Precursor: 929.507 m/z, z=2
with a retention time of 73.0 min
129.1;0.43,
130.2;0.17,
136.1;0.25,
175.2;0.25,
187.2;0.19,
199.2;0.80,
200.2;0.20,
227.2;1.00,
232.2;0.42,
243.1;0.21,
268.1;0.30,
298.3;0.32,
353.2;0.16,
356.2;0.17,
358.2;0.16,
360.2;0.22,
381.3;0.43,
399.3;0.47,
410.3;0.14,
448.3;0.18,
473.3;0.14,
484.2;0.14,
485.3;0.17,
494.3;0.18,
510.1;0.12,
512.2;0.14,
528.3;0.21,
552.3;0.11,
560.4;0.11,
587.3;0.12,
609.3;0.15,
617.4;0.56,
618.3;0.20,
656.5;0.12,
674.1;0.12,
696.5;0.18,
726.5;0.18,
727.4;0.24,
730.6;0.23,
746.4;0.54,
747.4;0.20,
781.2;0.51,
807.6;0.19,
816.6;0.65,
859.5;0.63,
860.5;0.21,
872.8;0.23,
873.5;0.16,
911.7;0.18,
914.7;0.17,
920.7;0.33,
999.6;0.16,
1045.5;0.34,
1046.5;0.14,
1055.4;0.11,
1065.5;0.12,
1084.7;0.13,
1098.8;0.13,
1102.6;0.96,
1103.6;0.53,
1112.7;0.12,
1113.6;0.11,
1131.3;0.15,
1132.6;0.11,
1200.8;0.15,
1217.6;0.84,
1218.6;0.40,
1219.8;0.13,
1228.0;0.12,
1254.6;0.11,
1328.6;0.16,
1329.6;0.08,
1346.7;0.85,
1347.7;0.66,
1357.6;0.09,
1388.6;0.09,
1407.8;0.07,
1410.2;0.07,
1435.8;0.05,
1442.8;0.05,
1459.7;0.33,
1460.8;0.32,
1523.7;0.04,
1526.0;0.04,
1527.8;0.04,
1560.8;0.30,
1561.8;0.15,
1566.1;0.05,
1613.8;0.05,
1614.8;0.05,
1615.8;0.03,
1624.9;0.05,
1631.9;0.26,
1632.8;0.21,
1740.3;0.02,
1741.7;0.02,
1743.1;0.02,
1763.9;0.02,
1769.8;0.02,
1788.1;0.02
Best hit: ILATLEDGWLEGSLKGR 99%
PTMs: none
Monoisotopic mass: 1856.9996 Da
Matched intensity: 68%
Cleavages seen: 15 of 16
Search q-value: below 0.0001
Protein match: Dynamin-binding protein (DNMBP, Q6XZF7)
Residues: 272-288
Taxon: Homo sapiens
Precursor neutral mass: 1856.999 Da
Order not fixed by the main ion series: none
Annotated peaks: 175.2 is y1, 199.2 is a2, 227.2 is b2, 232.2 is y2, 298.3 is b3, 360.2 is y3, 381.3 is b4-H2O, 399.3 is b4, 473.3 is y4, 494.3 is b5-H2O, 512.2 is b5, 560.4 is y5, 609.3 is y11^2+, 617.4 is y6, 618.3 is y6 isotope, 674.1 is y12^2+, 730.6 is y13^2+, 746.4 is y7, 747.4 is y7 isotope, 781.2 is y14^2+, 807.6 is y15-H2O^2+, 816.6 is y15^2+, 859.5 is y8, 860.5 is y8 isotope, 920.7 is precursor-H2O^2+, 999.6 is b9, 1045.5 is y9, 1046.5 is y9 isotope, 1102.6 is y10, 1103.6 is y10 isotope, 1112.7 is b10, 1217.6 is y11, 1218.6 is y11 isotope, 1346.7 is y12, 1347.7 is y12 isotope, 1442.8 is y13-NH3, 1459.7 is y13, 1460.8 is y13 isotope, 1560.8 is y14, 1561.8 is y14 isotope, 1613.8 is y15-H2O, 1631.9 is y15, 1632.8 is y15 isotope

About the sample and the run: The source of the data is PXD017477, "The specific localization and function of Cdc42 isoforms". Sampled organism(s): Homo sapiens. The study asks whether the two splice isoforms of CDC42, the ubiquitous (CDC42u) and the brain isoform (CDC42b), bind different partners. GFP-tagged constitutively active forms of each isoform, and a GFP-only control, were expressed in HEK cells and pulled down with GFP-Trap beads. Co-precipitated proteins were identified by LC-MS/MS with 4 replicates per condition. Conditions of this sample: strain: HEK; material: cell lysate; extract: GFP-Trap immunoprecipitation, on-bead trypsin/LysC digest; time: 2 days after transfection. Protease for the digest: trypsin. Acquired on Orbitrap Fusion with HCD. Fragments were measured at unit resolution, so match them within 0.5 m/z.